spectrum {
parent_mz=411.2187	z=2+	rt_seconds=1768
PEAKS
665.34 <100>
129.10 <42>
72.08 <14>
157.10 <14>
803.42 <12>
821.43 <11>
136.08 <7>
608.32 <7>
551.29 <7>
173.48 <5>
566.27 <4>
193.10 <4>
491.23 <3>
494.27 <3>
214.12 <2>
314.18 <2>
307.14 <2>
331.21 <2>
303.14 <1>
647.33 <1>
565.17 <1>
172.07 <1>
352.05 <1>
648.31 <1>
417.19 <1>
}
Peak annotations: 331.21: y3+ | 494.27: y4+ | 551.29: y5+ | 608.32: y6+ | 665.34: y7+ | 157.10: b2+ | 214.12: b3+ | 647.33: b7+ | 314.18: y3-NH3+ | 648.31: y7-NH3+ | 129.10: a2+ | 821.43: p+ | 172.07: internal-GGG | 72.08: Imm-V | 136.08: Imm-Y
Top hit: GVGGGYRGV, almost certain, 99%
PTMs: none | Elemental formula: C35H56N12O11 | Monoisotopic mass: 820.4192 Da | Species: Homo sapiens | Measured neutral mass: 820.423 Da

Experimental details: Sample species: Homo sapiens. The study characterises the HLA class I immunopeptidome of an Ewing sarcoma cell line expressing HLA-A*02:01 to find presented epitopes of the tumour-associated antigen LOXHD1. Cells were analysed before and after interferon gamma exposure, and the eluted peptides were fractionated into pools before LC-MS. Conditions of this sample: run type: fraction series; strain: SK-N-MC expressing HLA-A*02:01; material: cells; health: Ewing sarcoma; treatment: untreated; extract: HLA class I peptides (bb7.2 immunoprecipitation); fraction: 1. Digestion enzyme: none used. These spectra were measured on Orbitrap Fusion.